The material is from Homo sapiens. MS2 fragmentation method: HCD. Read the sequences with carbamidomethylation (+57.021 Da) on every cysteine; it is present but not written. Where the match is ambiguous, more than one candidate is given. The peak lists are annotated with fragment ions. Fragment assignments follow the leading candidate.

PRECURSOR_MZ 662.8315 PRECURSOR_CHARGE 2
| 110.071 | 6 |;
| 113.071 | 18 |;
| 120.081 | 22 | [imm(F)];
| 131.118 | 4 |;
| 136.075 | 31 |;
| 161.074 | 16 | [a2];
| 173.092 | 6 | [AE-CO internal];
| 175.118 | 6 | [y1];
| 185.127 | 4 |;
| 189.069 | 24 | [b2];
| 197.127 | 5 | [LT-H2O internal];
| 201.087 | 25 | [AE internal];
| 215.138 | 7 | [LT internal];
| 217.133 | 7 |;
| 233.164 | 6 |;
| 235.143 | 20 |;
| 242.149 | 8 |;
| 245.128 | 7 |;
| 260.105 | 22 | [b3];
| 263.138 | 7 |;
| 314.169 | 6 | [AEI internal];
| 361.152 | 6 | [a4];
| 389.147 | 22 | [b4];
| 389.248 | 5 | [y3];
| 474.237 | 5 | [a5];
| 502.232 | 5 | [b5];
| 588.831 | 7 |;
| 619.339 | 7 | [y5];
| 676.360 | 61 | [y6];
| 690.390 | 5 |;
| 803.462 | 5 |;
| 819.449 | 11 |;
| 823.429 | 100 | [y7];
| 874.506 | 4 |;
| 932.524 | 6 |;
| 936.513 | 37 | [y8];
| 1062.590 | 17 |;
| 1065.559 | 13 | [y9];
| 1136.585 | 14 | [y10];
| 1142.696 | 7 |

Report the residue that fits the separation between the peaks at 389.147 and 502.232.
Measured gap 113.085 versus residue mass 113.084: a match to leucine or isoleucine (L/I).

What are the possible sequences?
GMAEIFGTELTR (high, 99%)

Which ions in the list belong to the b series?
b2, b3, b4 and b5.

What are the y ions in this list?
y1, y3, y5, y6, y7, y8, y9 and y10.